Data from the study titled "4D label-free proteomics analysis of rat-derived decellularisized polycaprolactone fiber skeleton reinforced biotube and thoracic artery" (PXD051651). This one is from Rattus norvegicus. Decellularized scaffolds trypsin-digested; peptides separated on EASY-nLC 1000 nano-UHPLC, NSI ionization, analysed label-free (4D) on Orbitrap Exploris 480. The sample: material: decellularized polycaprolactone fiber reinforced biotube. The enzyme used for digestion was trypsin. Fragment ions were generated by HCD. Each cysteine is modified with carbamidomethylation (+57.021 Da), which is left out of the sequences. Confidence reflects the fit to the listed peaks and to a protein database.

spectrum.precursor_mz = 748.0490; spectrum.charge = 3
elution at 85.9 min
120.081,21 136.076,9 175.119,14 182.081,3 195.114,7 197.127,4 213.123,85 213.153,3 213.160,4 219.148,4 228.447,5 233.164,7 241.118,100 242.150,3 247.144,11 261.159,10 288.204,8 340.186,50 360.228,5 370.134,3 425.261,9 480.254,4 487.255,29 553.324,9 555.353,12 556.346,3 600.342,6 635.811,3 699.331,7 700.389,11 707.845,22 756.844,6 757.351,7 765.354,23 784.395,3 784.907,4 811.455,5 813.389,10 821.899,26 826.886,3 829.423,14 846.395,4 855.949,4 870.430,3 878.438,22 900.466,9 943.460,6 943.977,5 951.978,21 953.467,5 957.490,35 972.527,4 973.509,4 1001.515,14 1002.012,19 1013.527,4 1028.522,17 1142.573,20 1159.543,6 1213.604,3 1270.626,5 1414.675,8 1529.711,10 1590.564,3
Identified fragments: F immonium = 120.081, y1 = 175.119, a2 = 213.123, internal VF-CO = 219.148, internal FL-CO = 233.164, b2 = 241.118, internal VF = 247.144, internal FL = 261.159, y2 = 288.204, b3 = 340.186, internal VFL = 360.228, y3 = 425.261, b4 = 487.255, y4 = 553.324, b5 = 600.342, y11++ = 635.811, y13-NH3++ = 699.331, y5 = 700.389, y13++ = 707.845, y14-NH3++ = 756.844, y14-NH3++ isotope = 757.351, y14++ = 765.354, y15-NH3++ = 813.389, y15++ = 821.899, y6 = 829.423, y16++ = 878.438, y7 = 900.466, y17-NH3++ = 943.460, y17++ = 951.978, y8 = 957.490, y18++ = 1001.515, y18++ isotope = 1002.012, y9 = 1028.522, y10 = 1142.573, y11 = 1270.626, y13 = 1414.675, y14 = 1529.711
ID: (+26)-DVVFLIDGSQNAGAEFQHIR (probable)
Theoretical neutral mass: 2241.1178 Da
Cleavages seen: 17 of 19
Measured neutral mass: 2241.125 Da
Order not shown by the fragments: D1-V2, G8-S9